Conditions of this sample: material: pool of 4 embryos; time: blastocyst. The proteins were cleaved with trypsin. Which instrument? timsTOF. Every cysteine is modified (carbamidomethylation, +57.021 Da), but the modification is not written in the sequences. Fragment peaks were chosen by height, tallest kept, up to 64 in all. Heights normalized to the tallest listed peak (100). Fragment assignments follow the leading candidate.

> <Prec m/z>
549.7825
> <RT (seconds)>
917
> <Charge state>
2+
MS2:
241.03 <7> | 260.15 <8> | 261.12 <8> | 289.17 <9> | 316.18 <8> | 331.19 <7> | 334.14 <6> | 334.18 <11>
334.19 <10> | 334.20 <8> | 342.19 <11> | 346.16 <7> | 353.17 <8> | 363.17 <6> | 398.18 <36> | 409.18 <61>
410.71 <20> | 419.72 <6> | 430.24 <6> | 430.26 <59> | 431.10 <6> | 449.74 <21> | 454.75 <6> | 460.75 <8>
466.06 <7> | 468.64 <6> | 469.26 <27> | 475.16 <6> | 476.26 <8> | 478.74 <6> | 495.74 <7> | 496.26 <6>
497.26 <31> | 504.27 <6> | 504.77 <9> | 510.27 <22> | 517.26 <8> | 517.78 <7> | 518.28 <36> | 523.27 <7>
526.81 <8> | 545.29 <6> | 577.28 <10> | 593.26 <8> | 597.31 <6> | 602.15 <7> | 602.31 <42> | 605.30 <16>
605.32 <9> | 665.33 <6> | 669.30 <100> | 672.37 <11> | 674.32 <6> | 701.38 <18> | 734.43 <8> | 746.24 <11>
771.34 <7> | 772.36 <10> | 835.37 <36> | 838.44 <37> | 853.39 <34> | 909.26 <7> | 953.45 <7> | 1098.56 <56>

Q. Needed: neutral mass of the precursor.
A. Take the m/z, subtract 1.00728, multiply what remains by 2, and you get 1097.550 Da.

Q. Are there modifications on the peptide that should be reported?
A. Yes, record oxidation on M1.

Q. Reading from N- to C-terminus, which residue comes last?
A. K = lysine.

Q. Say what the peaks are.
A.
| m/z | ion |
|---|---|
| 430.26 | y4 |
| 545.29 | y5 +D |
| 602.31 | y6 +G |
| 701.38 | y7 +V |
| 838.44 | y8 +H |
| 419.72 | y8(2+) |
| 476.26 | y9(2+) +L |
| 261.12 | b2 +M(ox)L |
| 398.18 | b3 +H |
| 497.26 | b4 +V |
| 669.30 | b6 +GD |
| 853.39 | b8 +PS |
| 316.18 | y3-NH3 |
| 342.19 | y7-H2O(2+) |
| 410.71 | y8-H2O(2+) |
| 605.30 | b6-CH4SO |
| 835.37 | b8-H2O |
| 469.26 | a4 |
| 1098.56 | precursor |
| 409.18 | internal HVGD |

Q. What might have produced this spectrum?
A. M(ox)LHVGDPSVK
Confidence: confident, 99%

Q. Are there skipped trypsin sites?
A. No.